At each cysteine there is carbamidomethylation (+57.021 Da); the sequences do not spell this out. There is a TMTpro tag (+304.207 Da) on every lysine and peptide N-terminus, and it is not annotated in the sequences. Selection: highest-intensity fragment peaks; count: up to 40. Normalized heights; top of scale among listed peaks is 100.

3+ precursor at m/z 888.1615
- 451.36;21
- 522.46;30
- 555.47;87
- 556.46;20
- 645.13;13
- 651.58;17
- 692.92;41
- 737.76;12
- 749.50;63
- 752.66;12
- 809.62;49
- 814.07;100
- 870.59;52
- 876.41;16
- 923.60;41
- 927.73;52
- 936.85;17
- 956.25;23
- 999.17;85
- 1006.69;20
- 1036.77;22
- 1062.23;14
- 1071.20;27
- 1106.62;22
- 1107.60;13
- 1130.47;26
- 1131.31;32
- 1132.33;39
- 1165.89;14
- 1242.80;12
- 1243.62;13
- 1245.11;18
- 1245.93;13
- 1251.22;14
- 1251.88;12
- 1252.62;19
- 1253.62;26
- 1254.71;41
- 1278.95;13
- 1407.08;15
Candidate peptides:
- KMSGGWELELNGTEAK	0.99
Mass error: +0.3 ppm; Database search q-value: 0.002; Observed mass: 2661.463 Da
Matched peaks: 814.07 is b9++, 749.50 is b8++, 927.73 is b11++ or a3+, 870.59 is b10++, 809.62 is y5+, 692.92 is b7++, 923.60 is y6+, 522.46 is y2+, 1071.20 is b14++, 956.25 is b12++, 1036.77 is y7+, 1106.62 is b15++, 451.36 is y1+, 1006.69 is b13++, 651.58 is y3+, 1062.23 is b14-H2O++, 1278.95 is y9+, 752.66 is y4+

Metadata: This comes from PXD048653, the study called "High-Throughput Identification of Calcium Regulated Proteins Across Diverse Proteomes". Source species: Homo sapiens. The enzyme used for digestion was trypsin. MS instrument: Orbitrap Eclipse | fragmentation: CID. Fragment tolerance: 0.5 m/z.